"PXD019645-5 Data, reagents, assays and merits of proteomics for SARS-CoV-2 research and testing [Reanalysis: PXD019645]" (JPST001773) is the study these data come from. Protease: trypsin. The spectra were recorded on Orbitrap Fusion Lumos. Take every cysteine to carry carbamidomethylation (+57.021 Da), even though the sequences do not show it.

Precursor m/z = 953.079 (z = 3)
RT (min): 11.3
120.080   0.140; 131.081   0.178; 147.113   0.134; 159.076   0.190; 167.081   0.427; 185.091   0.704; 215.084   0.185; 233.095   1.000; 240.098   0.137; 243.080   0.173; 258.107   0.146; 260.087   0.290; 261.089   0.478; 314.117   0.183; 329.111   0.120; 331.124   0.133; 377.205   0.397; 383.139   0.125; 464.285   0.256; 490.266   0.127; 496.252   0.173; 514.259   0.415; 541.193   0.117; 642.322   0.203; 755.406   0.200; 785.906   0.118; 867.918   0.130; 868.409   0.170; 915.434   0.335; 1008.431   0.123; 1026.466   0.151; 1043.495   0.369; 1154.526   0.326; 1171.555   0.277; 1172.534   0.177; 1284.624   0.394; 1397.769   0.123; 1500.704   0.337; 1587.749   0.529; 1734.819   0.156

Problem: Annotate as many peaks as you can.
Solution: 233.095 a2, 1587.749 y13, 261.089 b2, 514.259 y4, 377.205 y3, 1284.624 y10, 1043.495 y8, 1500.704 y12, 915.434 y7, 1154.526 y9-NH3, 260.087 int(SGD), 1171.555 y9, 642.322 y5, 755.406 y6, 159.076 int(AS), 314.117 b3-H2O, 131.081 int(AS-CO), 243.080 b2-H2O, 496.252 y4-H2O, 1734.819 y14, 1026.466 y8-NH3, 258.107 int(EQ), 120.080 F immonium, 240.098 int(EQ-H2O), 147.113 y1, 331.124 int(ASGD), 867.918 y14^2+

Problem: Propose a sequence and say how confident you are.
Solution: EMASGDSSTEQFSSELQQCLQHTEK
Estimated confidence: confident

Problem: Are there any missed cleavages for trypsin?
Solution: Missed sites: 0.